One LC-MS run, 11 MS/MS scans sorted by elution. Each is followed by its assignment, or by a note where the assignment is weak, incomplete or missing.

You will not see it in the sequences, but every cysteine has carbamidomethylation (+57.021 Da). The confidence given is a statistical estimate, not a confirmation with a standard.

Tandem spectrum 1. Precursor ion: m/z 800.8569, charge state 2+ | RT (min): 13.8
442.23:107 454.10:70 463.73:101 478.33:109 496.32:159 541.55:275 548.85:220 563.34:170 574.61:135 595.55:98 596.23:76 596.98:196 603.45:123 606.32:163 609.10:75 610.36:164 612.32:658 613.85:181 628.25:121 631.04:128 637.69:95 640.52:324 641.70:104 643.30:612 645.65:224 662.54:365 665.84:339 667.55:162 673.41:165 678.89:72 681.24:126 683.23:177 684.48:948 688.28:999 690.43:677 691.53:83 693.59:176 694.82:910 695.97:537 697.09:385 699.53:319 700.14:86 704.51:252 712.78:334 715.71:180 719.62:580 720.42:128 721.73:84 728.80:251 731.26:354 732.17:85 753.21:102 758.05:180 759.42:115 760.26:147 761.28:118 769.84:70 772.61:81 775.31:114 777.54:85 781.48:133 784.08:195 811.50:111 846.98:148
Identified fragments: none
Peptide matches: unassigned

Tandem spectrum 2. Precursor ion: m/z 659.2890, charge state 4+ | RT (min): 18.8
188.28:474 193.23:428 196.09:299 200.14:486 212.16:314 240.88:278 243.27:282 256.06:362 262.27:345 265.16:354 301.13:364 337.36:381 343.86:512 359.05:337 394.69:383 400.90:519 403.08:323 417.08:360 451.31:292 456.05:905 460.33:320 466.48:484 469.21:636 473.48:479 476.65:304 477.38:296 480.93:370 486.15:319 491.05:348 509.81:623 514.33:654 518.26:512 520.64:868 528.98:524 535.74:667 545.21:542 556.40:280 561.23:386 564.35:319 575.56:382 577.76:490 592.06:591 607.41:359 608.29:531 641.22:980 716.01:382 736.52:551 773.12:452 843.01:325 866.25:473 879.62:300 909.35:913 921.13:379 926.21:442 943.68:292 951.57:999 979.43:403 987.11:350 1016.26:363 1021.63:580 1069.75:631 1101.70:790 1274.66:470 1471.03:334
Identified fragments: none
Peptide matches: none found

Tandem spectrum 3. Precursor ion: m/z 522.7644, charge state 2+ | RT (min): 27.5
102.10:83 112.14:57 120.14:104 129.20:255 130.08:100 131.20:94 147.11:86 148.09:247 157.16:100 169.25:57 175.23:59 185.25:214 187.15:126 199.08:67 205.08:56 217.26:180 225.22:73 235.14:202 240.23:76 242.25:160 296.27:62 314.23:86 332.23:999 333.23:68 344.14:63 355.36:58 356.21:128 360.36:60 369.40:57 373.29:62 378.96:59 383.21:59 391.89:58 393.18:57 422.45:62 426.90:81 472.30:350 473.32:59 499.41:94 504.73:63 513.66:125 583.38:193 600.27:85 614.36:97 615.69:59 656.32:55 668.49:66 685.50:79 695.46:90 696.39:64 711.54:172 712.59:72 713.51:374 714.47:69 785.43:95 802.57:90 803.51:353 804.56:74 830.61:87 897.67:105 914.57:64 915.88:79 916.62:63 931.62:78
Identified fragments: none
Peptide matches: no confident match

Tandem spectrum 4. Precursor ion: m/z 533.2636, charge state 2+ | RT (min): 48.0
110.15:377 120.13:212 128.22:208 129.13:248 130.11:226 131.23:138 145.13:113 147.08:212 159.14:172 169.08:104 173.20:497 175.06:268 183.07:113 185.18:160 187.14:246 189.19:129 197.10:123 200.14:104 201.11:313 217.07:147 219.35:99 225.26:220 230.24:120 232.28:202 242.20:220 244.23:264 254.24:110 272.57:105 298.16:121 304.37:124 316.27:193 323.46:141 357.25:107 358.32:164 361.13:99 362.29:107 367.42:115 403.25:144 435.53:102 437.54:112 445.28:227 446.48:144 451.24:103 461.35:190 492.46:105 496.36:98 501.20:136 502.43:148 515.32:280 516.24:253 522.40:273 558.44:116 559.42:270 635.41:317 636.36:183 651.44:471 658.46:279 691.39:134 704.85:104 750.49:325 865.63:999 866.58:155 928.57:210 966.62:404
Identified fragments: 175.06 = y1; 304.37 = y2; 451.24 = y3; 522.40 = y4; 651.44 = y5; 750.49 = y6; 865.63 = y7; 966.62 = y8; 201.11 = b2; 316.27 = b3; 298.16 = b3-H2O; 173.20 = a2; 120.13 = imm F; 866.58 = y7 M+1
Peptide matches:
1. VTDVEAFER, probability 0.99
Formula: C46H72N12O17

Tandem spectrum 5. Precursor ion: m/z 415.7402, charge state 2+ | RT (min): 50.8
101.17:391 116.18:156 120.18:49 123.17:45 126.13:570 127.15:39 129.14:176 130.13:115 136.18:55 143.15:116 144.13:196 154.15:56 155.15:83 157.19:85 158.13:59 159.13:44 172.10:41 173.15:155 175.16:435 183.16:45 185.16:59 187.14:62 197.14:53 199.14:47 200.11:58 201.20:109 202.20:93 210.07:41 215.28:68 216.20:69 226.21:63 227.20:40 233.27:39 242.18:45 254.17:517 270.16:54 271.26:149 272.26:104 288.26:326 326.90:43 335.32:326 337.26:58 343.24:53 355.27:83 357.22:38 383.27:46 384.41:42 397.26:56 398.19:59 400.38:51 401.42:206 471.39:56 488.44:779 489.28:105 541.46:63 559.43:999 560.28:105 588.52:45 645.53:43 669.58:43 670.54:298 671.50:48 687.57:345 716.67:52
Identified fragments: 175.16 = y1; 288.26 = y2; 401.42 = y3; 488.44 = y4; 559.43 = y5; 687.57 = y6; 144.13 = b1; 272.26 = b2; 343.24 = b3; 157.19 = y1-H2O; 471.39 = y4-NH3; 541.46 = y5-H2O; 669.58 = y6-H2O; 670.54 = y6-NH3; 254.17 = b2-H2O; 116.18 = a1; 271.26 = y2-NH3 or y5-H2O++; 489.28 = y4 M+1; 560.28 = y5 M+1; 671.50 = y6-NH3 M+1
Peptide matches:
1. [+42.0106]-TQASLIR, probability 0.95
Formula: C35H63N11O12

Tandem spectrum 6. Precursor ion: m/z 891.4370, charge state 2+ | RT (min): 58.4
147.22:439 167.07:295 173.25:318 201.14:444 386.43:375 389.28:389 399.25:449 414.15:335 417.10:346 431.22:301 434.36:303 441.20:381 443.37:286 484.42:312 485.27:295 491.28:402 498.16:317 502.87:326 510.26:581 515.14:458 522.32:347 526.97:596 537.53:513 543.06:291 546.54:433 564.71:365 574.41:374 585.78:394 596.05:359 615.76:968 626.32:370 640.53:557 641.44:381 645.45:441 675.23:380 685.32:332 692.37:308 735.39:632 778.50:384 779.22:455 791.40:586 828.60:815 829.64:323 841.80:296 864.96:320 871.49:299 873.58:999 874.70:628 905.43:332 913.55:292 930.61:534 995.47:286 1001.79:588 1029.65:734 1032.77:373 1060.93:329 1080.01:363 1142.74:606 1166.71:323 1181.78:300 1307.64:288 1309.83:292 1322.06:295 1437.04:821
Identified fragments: 147.22 = y1; 645.45 = y6; 930.61 = y8; 1029.65 = y9; 1142.74 = y10; 778.50 = y14++; 399.25 = b4; 443.37 = y4-H2O; 913.55 = y8-NH3; 510.26 = b5-NH3
Peptide matches:
1. [-17.0265]-QDGDQLLVERPSDAQK, probability 0.95
Formula: C74H120N22O29

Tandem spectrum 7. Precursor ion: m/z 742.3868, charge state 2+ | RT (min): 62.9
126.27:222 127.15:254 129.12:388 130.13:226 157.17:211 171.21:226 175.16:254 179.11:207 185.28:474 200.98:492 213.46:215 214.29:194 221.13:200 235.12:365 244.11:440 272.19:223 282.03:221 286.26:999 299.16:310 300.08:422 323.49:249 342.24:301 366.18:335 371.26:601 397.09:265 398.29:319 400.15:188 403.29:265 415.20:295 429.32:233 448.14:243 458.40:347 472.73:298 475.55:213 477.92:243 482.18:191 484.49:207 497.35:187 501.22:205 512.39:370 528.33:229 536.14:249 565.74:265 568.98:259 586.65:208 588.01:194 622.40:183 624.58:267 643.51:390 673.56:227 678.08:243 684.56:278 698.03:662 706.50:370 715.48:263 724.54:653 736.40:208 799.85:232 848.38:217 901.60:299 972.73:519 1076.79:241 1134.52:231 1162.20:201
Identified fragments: none
Peptide matches: none found

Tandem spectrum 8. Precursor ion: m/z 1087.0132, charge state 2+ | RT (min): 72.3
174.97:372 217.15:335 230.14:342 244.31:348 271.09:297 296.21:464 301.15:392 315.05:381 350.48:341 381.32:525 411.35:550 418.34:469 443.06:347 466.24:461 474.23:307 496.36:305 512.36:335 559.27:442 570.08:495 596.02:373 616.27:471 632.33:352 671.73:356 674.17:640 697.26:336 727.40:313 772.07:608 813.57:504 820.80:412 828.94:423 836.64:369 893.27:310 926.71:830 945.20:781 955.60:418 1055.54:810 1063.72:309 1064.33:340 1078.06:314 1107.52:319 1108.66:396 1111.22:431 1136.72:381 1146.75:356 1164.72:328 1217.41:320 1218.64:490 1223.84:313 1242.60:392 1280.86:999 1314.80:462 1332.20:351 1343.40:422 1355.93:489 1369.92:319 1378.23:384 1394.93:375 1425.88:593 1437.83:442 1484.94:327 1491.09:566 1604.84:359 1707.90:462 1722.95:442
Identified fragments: none
Peptide matches: no peptide assigned

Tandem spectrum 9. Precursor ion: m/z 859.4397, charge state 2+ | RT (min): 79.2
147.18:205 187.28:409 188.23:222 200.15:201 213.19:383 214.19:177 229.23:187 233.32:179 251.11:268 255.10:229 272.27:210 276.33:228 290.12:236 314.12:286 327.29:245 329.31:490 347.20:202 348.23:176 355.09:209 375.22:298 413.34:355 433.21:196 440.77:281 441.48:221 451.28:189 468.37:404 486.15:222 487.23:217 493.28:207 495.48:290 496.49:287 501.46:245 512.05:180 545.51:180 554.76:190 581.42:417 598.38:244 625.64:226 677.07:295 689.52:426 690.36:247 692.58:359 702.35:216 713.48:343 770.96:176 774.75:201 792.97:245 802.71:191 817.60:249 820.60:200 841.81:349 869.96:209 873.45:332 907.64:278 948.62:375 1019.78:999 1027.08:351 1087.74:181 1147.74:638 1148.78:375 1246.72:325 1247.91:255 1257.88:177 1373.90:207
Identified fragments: 375.22 = y3; 820.60 = y8; 948.62 = y9; 1019.78 = y10; 1147.74 = y11; 1246.72 = y12; 1148.78 = y11 M+1; 1247.91 = y12 M+1
Peptide matches:
1. GVSDLVQAQESAASSLR, probability 0.70

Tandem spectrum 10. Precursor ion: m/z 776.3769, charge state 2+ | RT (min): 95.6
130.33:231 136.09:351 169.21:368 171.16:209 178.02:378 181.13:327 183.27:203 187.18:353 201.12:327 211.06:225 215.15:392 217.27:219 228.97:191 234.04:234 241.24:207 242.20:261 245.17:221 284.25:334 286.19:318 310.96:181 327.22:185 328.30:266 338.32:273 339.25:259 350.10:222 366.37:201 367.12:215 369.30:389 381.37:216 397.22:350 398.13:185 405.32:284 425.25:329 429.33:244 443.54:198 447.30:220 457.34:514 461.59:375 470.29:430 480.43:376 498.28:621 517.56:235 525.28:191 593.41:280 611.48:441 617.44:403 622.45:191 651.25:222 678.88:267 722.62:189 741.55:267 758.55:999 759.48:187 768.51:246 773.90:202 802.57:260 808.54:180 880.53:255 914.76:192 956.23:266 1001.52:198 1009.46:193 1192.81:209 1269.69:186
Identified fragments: none
Peptide matches: unknown

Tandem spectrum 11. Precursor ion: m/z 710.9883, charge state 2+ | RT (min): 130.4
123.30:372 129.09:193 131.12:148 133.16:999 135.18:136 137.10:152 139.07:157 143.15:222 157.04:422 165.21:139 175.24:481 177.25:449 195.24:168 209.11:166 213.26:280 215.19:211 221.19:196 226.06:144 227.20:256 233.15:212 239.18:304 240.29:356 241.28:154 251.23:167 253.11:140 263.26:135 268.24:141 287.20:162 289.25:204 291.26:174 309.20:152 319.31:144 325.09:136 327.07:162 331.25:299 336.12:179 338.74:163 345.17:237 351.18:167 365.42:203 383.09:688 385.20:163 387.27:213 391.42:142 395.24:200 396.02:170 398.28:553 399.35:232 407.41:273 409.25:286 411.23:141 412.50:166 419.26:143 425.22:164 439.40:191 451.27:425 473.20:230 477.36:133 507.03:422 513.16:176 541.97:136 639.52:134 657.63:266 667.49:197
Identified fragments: none
Peptide matches: unidentified

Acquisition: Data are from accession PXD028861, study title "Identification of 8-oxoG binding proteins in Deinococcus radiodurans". This one is from Deinococcus radiodurans R1 = ATCC 13939 = DSM 20539. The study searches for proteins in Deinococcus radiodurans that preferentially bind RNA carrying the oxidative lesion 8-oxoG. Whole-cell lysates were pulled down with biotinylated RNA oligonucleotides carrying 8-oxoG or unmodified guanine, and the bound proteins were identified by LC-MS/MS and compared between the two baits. Experimental condition: strain: R1 (ATCC 13939); material: whole-cell lysate; genotype: wild type; treatment: 8-oxoG-modified RNA bait; medium: TGY; time: harvested at OD600 0.8; extract: RNA affinity pull-down eluate. Proteolysis was carried out with trypsin. Fragmentation by HCD. The fragment scans are low resolution (about ±0.5 m/z).